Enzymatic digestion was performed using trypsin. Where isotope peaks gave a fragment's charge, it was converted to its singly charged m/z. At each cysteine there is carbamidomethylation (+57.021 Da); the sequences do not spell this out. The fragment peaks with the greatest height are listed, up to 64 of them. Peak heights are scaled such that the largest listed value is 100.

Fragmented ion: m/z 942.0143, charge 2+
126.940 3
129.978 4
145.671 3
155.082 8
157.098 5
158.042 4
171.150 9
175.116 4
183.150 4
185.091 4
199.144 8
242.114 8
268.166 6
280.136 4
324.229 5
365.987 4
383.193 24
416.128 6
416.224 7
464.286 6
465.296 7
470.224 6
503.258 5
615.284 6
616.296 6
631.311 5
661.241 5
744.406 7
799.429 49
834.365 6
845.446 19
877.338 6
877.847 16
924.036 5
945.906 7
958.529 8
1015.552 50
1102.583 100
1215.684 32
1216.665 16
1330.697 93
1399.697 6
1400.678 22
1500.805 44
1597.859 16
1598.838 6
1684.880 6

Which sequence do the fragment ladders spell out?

With m/z 942.0143 and charge 2+, the precursor has a neutral mass of 1882.014 Da.

y series (read from the C-terminus; start 19.018, water plus a proton):
y1 175.116: +156.098 = R
y? 416.224: +241.108 = an unresolved gap
y? 503.258: +87.034 = S
y? 631.311: +128.053 = Q
y? 744.406: +113.095 = L/I
y? 845.446: +101.040 = T
y? 958.529: +113.083 = L/I
y? 1015.552: +57.023 = G
y? 1102.583: +87.031 = S
y? 1215.684: +113.101 = L/I
y? 1330.697: +115.013 = D
y? 1500.805: +170.108 = possibly A + V, or G + L/I (order not shown)
y? 1597.859: +97.054 = P
y? 1684.880: +87.021 = S
Gap from the last y ion to MH+: 198.14 = perhaps V + V

What the steps support is [198.14]SP[170.108]DLSGLTLQS[241.108]R; they leave the rest open. Read L as L or I.

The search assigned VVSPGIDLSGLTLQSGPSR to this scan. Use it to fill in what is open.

198.14 = VV (calculated 198.137)
170.108 = GI (calculated 170.106)
241.108 = GPS (calculated 241.106)
Calculated mass 1882.016 Da; observed 1882.014 Da.

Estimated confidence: firm, 99%
Peak labels: y1 = 175.116 | y4 = 416.224 | y5 = 503.258 | y6 = 631.311 | y7 = 744.406 | y8 = 845.446 | y9 = 958.529 | y10 = 1015.552 | y11 = 1102.583 | y12 = 1215.684 | y13 = 1330.697 | y15 = 1500.805 | y16 = 1597.859 | y16²⁺ = 799.429 | y17 = 1684.880 | b2 = 199.144 | b3-H2O = 268.166 | a2 = 171.150 | int(PG) = 155.082 | int(SP-CO) = 157.098 | int(SP) = 185.091 | int(SPG) = 242.114 | int(PGID) = 383.193